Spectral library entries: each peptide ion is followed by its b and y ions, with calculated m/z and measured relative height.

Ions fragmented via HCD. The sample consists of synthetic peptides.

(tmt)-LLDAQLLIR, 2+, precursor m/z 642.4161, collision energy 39
175.119 Th / 96 y1
288.203 Th / 10 y2
343.254 Th / 54 b1
401.287 Th / 7 y3
456.338 Th / 20 b2
514.371 Th / 5 y4
571.365 Th / 86 b3
713.467 Th / 100 y6
770.461 Th / 67 b5
828.494 Th / 18 y7
883.545 Th / 44 b6
941.578 Th / 32 y8
996.629 Th / 23 b7
1109.713 Th / 8 b8

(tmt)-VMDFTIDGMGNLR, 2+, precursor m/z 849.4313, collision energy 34
175.119 Th / 18 y1
288.203 Th / 6 y2
329.239 Th / 32 b1
459.267 Th / 3 y4
460.279 Th / 13 b2
575.306 Th / 55 b3
647.329 Th / 100 y6
722.374 Th / 10 b4
762.356 Th / 7 y7
823.422 Th / 14 b5
875.440 Th / 3 y8
936.506 Th / 6 b6
976.488 Th / 8 y9
1051.533 Th / 38 b7
1108.555 Th / 9 b8
1123.556 Th / 33 y10
1238.583 Th / 10 y11
1239.595 Th / 7 b9
1369.624 Th / 22 y12
1410.660 Th / 4 b11
1523.744 Th / 5 b12

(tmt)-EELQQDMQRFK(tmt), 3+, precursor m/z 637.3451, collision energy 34
359.213 Th / 23 b1
376.276 Th / 32 y1
404.256 Th / 3 y4^2
469.776 Th / 100 y5^2
488.255 Th / 39 b2
523.344 Th / 35 y2
601.339 Th / 32 b3
655.348 Th / 3 y8^2
694.346 Th / 6 b9^2
711.890 Th / 10 y9^2
729.398 Th / 23 b4
776.411 Th / 6 y10^2
857.457 Th / 6 b5
972.484 Th / 29 b6

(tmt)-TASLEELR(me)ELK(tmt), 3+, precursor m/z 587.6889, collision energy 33
331.218 Th / 5 b1
376.276 Th / 11 y1
394.763 Th / 1 y4^2
402.255 Th / 3 b2
451.305 Th / 100 y5^2
489.287 Th / 3 b3
489.360 Th / 12 y2
515.827 Th / 20 y6^2
572.332 Th / 6 b8^2
580.348 Th / 2 y7^2
602.371 Th / 5 b4
618.402 Th / 15 y3
636.854 Th / 5 b9^2
680.406 Th / 4 y9^2
693.396 Th / 2 b10^2
715.924 Th / 7 y10^2
731.414 Th / 10 b5
860.456 Th / 26 b6
973.540 Th / 3 b7